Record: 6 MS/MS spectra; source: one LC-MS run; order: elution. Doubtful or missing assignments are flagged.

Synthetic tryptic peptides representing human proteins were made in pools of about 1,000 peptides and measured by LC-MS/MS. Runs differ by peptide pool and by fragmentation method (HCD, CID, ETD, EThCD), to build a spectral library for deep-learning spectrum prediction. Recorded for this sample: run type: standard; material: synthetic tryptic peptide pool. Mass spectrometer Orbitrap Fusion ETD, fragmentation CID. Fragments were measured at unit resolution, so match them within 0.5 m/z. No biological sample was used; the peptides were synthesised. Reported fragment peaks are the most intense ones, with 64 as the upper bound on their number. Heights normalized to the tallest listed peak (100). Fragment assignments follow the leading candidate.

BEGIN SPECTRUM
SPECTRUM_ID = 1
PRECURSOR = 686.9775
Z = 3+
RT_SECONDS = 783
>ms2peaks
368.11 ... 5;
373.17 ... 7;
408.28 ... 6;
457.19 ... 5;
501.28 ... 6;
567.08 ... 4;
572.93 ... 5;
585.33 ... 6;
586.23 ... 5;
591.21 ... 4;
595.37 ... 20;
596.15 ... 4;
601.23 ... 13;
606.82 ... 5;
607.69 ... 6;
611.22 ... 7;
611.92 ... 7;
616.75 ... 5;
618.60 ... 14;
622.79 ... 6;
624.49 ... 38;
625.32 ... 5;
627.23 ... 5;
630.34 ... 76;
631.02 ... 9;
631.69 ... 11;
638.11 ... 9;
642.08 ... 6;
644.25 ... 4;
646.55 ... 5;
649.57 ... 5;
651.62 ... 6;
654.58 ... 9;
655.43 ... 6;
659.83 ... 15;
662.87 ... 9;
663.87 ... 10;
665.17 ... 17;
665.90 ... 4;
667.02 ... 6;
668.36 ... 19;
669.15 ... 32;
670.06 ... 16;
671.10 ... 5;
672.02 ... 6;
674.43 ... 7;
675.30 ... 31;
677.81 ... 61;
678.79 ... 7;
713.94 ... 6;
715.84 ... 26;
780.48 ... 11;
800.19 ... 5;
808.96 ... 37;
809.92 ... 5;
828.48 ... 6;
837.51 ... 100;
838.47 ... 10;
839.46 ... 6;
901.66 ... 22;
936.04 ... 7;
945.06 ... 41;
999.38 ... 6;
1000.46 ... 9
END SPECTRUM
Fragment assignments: {"585.33": "y10^2+", "665.17": "y11^2+", "715.84": "y12^2+", "780.48": "y13^2+", "808.96": "y14^2+", "901.66": "y16^2+", "945.06": "y17^2+", "630.34": "y17^3+", "668.36": "y18^3+", "1000.46": "b10-18", "601.23": "a7 or y16^3+", "837.51": "y15^2+ or b16^2+"}
Match: GLSQGGETC(cam)QQGC(cam)PGRNPR
Certainty: 99%
Monoisotopic mass: 2057.9120 Da
Intensity explained: 43%
Bonds covered: 8 of 18
Neutral mass: 2057.911 Da
Residues the ladder does not order: Q4-G5, Q10-R19

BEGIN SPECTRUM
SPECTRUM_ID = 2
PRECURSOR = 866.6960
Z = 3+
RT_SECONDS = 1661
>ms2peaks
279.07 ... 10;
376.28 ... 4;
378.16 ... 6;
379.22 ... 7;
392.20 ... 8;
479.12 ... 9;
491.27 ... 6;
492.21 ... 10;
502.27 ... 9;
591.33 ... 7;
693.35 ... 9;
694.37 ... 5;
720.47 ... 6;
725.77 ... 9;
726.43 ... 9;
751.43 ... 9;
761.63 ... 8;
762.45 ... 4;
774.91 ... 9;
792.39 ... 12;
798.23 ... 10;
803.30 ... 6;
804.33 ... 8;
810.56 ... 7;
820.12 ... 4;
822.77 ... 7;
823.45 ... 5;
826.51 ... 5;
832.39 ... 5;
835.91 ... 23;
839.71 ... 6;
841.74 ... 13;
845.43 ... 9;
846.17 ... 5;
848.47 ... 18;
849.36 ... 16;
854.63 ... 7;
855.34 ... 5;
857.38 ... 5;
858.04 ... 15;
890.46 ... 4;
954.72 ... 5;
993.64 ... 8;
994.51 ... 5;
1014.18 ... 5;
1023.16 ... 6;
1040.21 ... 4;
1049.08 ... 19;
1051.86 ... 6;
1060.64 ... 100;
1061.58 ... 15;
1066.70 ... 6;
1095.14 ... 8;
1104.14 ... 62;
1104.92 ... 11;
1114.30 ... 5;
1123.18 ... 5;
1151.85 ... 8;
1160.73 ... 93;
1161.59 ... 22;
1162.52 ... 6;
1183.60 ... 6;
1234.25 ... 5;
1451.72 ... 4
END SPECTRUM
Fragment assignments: {"502.27": "y5", "1183.60": "y12", "855.34": "y17^2+", "954.72": "y19^2+", "1060.64": "y21^2+", "1104.14": "y22^2+", "1160.73": "y23^2+", "1234.25": "y24^2+", "279.07": "b2", "392.20": "b3", "479.12": "b4", "1049.08": "b20^2+", "804.33": "b23^3+", "841.74": "b24^3+"}
Match: MM(ox)LSPDQAADSDHPSSAHSDPESLG
Certainty: 50%
Could also be: M(ox)MLSPDQAADSDHPSSAHSDPESLG 40%
Positional isomers that this scan does not fully resolve.
Neutral mass: 2597.066 Da

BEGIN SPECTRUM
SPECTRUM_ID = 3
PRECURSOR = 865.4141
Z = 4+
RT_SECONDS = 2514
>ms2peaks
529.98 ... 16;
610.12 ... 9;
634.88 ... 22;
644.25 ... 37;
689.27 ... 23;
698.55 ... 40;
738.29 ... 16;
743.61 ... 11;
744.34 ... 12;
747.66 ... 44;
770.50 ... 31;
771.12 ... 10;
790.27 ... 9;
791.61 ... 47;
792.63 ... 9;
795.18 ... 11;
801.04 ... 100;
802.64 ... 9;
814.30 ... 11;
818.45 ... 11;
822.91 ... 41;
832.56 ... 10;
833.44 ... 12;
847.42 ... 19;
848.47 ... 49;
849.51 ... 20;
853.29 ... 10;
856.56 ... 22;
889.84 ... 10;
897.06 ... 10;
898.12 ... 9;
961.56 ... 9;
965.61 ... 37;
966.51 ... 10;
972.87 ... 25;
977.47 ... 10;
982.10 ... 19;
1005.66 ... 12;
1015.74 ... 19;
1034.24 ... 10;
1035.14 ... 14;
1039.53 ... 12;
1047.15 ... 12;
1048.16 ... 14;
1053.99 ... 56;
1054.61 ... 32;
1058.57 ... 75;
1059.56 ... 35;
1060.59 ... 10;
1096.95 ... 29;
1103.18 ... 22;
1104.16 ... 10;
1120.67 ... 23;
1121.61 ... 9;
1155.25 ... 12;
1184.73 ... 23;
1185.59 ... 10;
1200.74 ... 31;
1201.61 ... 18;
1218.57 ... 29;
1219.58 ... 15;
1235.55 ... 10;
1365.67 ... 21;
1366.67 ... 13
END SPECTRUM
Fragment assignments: {"644.25": "y6", "791.61": "y7", "848.47": "y8", "961.56": "y9", "1058.57": "y10", "529.98": "y10^2+", "1218.57": "y11", "1365.67": "y12", "833.44": "y14^2+", "1103.18": "y18^2+", "1184.73": "y19^2+", "1053.99": "y26^3+", "977.47": "b9", "897.06": "b15^2+", "965.61": "b16^2+", "1047.15": "b17^2+", "698.55": "b17^3+", "1120.67": "b18^2+", "747.66": "b18^3+", "1200.74": "b19^2+", "801.04": "b19^3+", "792.63": "y7 isotope", "849.51": "y8 isotope", "1059.56": "y10 isotope", "1219.58": "y11 isotope", "1366.67": "y12 isotope"}
Match: GLKDESLAYIYHC(cam)QNHYFC(cam)PIGFEATPVK as its M+1 isotope
Certainty: 90%
Monoisotopic mass: 3456.6271 Da
Intensity explained: 58%
Bonds covered: 13 of 28
Neutral mass: 3457.627 Da (M+1 peak)
Residues the ladder does not order: G1-K3, D4-Y9, H12-N15, E24-K29

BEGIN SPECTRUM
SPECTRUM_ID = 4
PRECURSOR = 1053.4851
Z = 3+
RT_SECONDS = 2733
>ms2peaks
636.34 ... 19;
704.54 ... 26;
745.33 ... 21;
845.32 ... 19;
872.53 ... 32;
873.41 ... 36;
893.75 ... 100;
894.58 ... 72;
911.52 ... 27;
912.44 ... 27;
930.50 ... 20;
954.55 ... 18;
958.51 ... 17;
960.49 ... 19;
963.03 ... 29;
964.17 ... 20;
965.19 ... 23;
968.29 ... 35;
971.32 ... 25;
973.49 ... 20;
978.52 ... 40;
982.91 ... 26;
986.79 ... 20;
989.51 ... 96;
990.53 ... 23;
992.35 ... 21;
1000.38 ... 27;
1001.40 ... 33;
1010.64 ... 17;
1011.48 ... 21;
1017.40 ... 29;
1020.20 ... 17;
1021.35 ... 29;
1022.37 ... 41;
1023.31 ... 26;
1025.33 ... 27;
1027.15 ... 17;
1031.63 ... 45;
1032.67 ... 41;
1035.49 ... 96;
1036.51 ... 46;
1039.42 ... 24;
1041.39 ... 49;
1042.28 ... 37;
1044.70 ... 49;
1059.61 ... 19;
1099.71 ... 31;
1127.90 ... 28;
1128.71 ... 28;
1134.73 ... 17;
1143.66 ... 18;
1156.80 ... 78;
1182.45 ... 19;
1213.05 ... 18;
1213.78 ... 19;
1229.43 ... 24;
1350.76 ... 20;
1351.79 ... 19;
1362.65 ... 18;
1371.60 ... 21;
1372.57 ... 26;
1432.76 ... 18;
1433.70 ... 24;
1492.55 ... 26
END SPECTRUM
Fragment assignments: {"745.33": "y7", "873.41": "y9", "1059.61": "y10", "1229.43": "y12", "1371.60": "y14", "1001.40": "b19^2+", "1143.66": "b21^2+", "1492.55": "b29^2+", "1372.57": "b13-18", "1134.73": "b21-18^2+", "1041.39": "y10-18 or b20-18^2+"}
Match: QESLGSESEVGWTHMEAAAVWGAAQQAN(deam)GR
Certainty: 40%
Could also be: QESLGSESEVGWTHMEAAAVWGAAQQ(deam)ANGR 10%; QESLGSESEVGWTHMEAAAVWGAAQ(deam)QANGR 10%; QESLGSESEVGWTHMEAAAVWGAAQQANGR(cit) 5%; anything else 35%
Positional isomers that this scan does not fully resolve.
Neutral mass: 3157.433 Da

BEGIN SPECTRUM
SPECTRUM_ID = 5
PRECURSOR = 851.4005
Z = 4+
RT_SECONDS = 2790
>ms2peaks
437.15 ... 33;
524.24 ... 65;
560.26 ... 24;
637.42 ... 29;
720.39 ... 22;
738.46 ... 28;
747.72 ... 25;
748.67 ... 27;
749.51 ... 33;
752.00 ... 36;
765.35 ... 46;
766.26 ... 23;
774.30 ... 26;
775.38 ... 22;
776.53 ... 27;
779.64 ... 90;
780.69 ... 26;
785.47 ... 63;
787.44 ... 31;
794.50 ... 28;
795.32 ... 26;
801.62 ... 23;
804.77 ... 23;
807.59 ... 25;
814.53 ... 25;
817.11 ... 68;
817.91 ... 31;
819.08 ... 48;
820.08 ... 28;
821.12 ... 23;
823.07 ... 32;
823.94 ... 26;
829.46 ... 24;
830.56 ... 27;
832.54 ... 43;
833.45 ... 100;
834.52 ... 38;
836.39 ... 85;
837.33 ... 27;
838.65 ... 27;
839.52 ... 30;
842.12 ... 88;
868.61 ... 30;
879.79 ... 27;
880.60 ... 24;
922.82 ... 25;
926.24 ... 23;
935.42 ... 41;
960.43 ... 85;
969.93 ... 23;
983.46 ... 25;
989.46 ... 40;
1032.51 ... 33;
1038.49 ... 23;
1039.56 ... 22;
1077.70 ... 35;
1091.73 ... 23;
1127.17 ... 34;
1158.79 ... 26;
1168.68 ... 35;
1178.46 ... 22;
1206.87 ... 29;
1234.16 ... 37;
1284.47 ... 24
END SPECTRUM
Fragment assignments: {"437.15": "y3", "524.24": "y4", "637.42": "y5", "765.35": "y6", "836.39": "y7", "935.42": "y8", "776.53": "y14^2+", "868.61": "b14^2+", "926.24": "b15^2+", "969.93": "b16^2+", "1077.70": "b18^2+", "1127.17": "b19^2+", "752.00": "b19^3+", "785.47": "b20^3+", "1234.16": "b21^2+", "823.07": "b21^3+", "989.46": "b26^3+", "1038.49": "b27^3+", "1168.68": "b20-18^2+", "960.43": "b25^3+ or b16-18^2+", "766.26": "y6 isotope", "837.33": "y7 isotope"}
Match: THLYFLHYEYEPAADSTDVTLVAQLSM(ox)DR as its M+1 isotope
Certainty: 35%
Could also be: anything else 65%
Neutral mass: 3401.573 Da (M+1 peak)

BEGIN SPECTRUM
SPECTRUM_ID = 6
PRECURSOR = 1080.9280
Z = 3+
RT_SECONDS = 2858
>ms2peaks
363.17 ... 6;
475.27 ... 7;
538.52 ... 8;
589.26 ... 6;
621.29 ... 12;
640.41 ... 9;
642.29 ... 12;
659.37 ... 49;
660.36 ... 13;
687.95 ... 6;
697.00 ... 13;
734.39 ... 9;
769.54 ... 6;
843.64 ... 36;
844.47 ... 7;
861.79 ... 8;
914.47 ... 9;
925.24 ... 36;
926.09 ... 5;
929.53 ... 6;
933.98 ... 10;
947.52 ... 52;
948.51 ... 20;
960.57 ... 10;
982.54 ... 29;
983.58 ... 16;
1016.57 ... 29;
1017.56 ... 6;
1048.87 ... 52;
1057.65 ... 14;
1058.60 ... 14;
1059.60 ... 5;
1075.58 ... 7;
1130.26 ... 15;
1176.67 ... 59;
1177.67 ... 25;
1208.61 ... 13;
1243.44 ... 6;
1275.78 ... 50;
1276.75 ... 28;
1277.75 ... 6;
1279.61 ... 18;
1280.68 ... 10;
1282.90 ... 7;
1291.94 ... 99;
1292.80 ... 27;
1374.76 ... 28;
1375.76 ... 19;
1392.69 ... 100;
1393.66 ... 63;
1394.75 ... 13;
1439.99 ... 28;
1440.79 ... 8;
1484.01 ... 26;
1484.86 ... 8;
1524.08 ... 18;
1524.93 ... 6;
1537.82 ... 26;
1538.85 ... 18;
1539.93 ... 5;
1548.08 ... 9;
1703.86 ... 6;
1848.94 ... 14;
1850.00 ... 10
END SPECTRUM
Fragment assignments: {"1075.58": "y9", "538.52": "y9^2+", "1176.67": "y10", "1275.78": "y11", "1374.76": "y12", "687.95": "y12^2+", "1537.82": "y13", "769.54": "y13^2+", "925.24": "y16^2+", "1130.26": "y20^2+", "1243.44": "y22^2+", "1291.94": "y23^2+", "861.79": "y23^3+", "1439.99": "y26^2+", "1524.08": "y28^2+", "1048.87": "y29^3+", "363.17": "b4", "659.37": "b7", "982.54": "b10", "1208.61": "b12", "1279.61": "b13", "640.41": "b13^2+", "1392.69": "b14", "697.00": "b14^2+", "1703.86": "b17", "933.98": "b18^2+", "1484.01": "b28^2+", "1548.08": "b29^2+", "1057.65": "y9-18", "1058.60": "y9-17", "1282.90": "y23-18^2+", "642.29": "b7-17", "843.64": "b17-18^2+", "960.57": "y8-18 or y26^3+", "1848.94": "b18-18 or y16", "660.36": "b7 isotope", "1059.60": "y9-17 isotope", "1177.67": "y10 isotope", "1276.75": "y11 isotope", "1280.68": "b13 isotope", "1375.76": "y12 isotope", "1393.66": "b14 isotope", "1538.85": "y13 isotope"}
Match: PPPAPAQPPEPEALPTIYVVTPTYARLVQK
Certainty: 99%
Monoisotopic mass: 3239.7594 Da
Intensity explained: 79%
Bonds covered: 16 of 29
Neutral mass: 3239.762 Da
Residues the ladder does not order: P3-A4, P5-Q7, P9-E10, P11-E12, P15-I17, P22-V28